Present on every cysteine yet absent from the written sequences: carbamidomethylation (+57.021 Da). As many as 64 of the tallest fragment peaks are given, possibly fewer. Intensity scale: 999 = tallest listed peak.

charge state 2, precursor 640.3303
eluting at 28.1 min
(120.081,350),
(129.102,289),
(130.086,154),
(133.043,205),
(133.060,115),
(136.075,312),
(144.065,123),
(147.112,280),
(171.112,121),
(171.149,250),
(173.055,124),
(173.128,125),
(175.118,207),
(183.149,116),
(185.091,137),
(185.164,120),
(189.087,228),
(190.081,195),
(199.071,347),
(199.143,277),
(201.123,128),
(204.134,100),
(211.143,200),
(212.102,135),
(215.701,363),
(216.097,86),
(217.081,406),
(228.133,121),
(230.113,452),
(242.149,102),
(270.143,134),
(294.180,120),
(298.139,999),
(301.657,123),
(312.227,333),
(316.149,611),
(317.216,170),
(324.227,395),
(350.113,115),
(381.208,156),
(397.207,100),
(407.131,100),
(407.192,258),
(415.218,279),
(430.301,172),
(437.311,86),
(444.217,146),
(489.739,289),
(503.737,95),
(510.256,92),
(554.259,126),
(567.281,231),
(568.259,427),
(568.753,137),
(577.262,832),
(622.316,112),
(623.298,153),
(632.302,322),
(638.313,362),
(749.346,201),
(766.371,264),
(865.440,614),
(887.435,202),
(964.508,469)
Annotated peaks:
120.081	immonium F
129.102	y1-H2O
130.086	y1-NH3
147.112	y1
171.149	internal VV-CO
173.128	internal TV-CO
189.087	a2
199.071	b2-H2O
199.143	internal VV
201.123	internal TV
217.081	b2
228.133	internal VQ
294.180	y2
298.139	b3-H2O
316.149	b3
381.208	y3
397.207	b4-H2O
415.218	b4
510.256	y4
567.281	y5
638.313	y6
749.346	y7-NH3
766.371	y7
865.440	y8
964.508	y9
Call: DTVVVQAGESFK, 0.99
Modified residues: none
Calculated monoisotopic mass: 1278.6456 Da
Bonds covered: 10 of 11
Protein: Titin (Ttn, A2ASS6)
Taxon: Mus musculus
Neutral mass: 1278.646 Da
Order taken from the database: D1-T2

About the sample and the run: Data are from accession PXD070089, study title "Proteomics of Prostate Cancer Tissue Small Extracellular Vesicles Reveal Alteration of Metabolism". The biological source of the sample is Mus musculus. Recorded for this sample: material: prostate tissue small extracellular vesicles; extract: ultracentrifugation with iodixanol density cushion. For digestion, trypsin was used. Tandem mass spectra were obtained on Q Exactive HF by means of HCD fragmentation.